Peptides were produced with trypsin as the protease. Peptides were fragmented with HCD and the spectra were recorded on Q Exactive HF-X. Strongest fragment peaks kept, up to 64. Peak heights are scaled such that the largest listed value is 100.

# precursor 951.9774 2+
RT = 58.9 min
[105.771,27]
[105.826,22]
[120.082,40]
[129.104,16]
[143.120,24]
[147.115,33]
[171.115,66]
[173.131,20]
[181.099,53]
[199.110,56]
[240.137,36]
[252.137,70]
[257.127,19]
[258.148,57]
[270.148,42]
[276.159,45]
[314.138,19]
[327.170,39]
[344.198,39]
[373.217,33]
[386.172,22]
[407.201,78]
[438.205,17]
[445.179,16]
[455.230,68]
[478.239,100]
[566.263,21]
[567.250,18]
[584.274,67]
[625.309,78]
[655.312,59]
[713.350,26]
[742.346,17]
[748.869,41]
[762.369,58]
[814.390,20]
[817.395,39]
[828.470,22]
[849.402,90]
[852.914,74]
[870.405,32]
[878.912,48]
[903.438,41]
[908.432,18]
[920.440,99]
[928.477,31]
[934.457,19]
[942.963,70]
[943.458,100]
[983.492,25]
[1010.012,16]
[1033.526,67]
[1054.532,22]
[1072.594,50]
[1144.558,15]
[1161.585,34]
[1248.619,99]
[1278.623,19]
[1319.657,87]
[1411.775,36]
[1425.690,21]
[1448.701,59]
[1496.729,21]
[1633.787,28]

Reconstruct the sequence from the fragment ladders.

Given a precursor m/z of 951.9774 and a charge of 2+, the neutral mass equals 1901.940 Da.

y ladder from the C-terminus, baseline water + proton = 19.018:
y1 147.115: +128.097 = K
y2 276.159: +129.044 = E
y3 407.201: +131.042 = M
y4 478.239: +71.038 = A
y5 625.309: +147.070 = F
y6 762.369: +137.060 = H
y7 849.402: +87.033 = S
y8 920.440: +71.038 = A
y9 1033.526: +113.086 = L/I
y10 1161.585: +128.059 = Q
y11 1248.619: +87.034 = S
y12 1319.657: +71.038 = A
y13 1448.701: +129.044 = E
y15 1633.787: +185.086 = a gap consistent with A + N, or G + Q
Step from the final y ion to the whole peptide (MH+): 269.16 = a gap (residues unknown)

Here is the b series, read from the N-terminus and starting from a proton (1.007):
b2 199.110: +198.103 = a gap consistent with P + T
b3 270.148: +71.038 = A
b4 327.170: +57.022 = G
b5 455.230: +128.060 = Q
b6 584.274: +129.044 = E
b7 655.312: +71.038 = A
b8 742.346: +87.034 = S
b9 870.405: +128.059 = Q
b10 983.492: +113.087 = L/I
b11 1054.532: +71.040 = A
b13 1278.623: +224.091 = a gap consistent with H + S
b14 1425.690: +147.067 = F
b15 1496.729: +71.039 = A
Difference between MH+ less water and the last b ion: 388.21 = a gap (residues unknown)

These singly charged ions give only part of the sequence: [198.103 Da]AGQEASQLASHFAMEK. L is written for L/I.

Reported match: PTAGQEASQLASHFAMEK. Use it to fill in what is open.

198.103 = PT (calculated 198.100)
Peptide mass: 1901.894 Da (calculated).

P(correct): 90%
Marked peaks: y(1) 147.115 | y(2) 276.159 | y(3) 407.201 | y(4) 478.239 | y(5) 625.309 | y(6) 762.369 | y(7) 849.402 | y(8) 920.440 | y(9) 1033.526 | y(10) 1161.585 | y(11) 1248.619 | y(12) 1319.657 | y(13) 1448.701 | y(15) 1633.787 | y(15)++ 817.395 | y(16)++ 852.914 | y(17)++ 903.438 | b(2) 199.110 | b(3) 270.148 | b(4) 327.170 | b(5) 455.230 | b(6) 584.274 | b(7) 655.312 | b(8) 742.346 | b(9) 870.405 | b(10) 983.492 | b(11) 1054.532 | b(13) 1278.623 | b(14) 1425.690 | b(14)++ 713.350 | b(15) 1496.729 | b(15)++ 748.869 | b(16)++ 814.390 | b(17)++ 878.912 | y(1)-H2O 129.104 | y(2)-H2O 258.148 | y(10)-NH3 1144.558 | b(2)-H2O 181.099 | b(3)-H2O 252.137 | b(5)-NH3 438.205 | b(6)-H2O 566.263 | b(6)-NH3 567.250 | a(2) 171.115 | prec-H2O++ 942.963 | prec-NH3++ 943.458 | int. AGQ 257.127 | int. AGQE 386.172 | imm. F 120.082